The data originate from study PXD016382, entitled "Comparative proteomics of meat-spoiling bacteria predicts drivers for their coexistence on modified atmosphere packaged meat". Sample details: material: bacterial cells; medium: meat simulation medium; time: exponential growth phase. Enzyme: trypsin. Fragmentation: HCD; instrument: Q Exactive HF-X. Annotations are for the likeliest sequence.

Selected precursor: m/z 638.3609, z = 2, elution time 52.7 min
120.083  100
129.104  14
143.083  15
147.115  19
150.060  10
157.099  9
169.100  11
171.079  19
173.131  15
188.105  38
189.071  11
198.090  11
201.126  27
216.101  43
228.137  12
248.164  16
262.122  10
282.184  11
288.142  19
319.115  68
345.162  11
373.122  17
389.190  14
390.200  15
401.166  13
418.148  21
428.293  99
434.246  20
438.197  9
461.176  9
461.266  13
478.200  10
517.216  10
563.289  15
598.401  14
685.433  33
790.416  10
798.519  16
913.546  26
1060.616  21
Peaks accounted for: 147.115 (y1 +K) | 428.293 (y4 +PAI) | 598.401 (y6 +AV) | 685.433 (y7 +S) | 798.519 (y8 +L) | 913.546 (y9 +D) | 1060.616 (y10 +F) | 216.101 (b2 +NT) | 478.200 (b4 +FD) | 129.104 (y1-H2O) | 198.090 (b2-H2O) | 345.162 (b3-H2O) | 461.176 (b4-NH3) | 188.105 (a2) | 169.100 (internal PA) | 173.131 (internal LS-CO) | 201.126 (internal LS) | 282.184 (internal PAI) | 120.083 (immonium F)
Candidate: NTFDLSAVPAIK 99%
Mods: none
Formula: C58H94N14O18
Calculated monoisotopic mass: 1274.6871 Da
Precursor error: +15.8 ppm
Bonds covered: 7 of 11
Measured neutral mass: 1274.707 Da
Order not fixed by the main ion series: N1-T2, A7-V8, P9-I11